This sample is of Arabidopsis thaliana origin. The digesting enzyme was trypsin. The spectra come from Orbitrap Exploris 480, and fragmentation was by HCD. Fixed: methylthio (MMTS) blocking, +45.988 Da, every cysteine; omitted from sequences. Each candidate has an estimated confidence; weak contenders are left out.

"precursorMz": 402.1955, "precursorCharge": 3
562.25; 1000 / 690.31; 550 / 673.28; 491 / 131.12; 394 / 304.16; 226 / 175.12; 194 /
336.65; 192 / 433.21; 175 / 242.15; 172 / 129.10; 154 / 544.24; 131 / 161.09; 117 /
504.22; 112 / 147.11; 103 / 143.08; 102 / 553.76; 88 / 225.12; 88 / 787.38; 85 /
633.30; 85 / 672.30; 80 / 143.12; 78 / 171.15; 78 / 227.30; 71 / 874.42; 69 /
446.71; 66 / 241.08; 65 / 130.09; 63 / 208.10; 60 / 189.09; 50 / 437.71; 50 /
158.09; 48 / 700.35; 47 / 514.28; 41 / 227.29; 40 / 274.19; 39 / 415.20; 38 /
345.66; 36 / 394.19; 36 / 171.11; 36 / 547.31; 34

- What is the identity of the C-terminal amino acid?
  Lysine (K)

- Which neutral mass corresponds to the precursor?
  1203.565 Da, where the mass equals 3 times (m/z − 1.00728).

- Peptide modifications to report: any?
  Negative.

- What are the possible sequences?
  1. AATSSSGEHVMK (0.90)

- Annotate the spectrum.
  147.11 = y1, 514.28 = y4, 700.35 = y6, 787.38 = y7, 394.19 = y7²⁺, 874.42 = y8, 437.71 = y8²⁺, 143.08 = b2, 562.25 = b7, 129.10 = y1-H2O, 130.09 = y1-NH3, 544.24 = b7-H2O, 673.28 = b8-H2O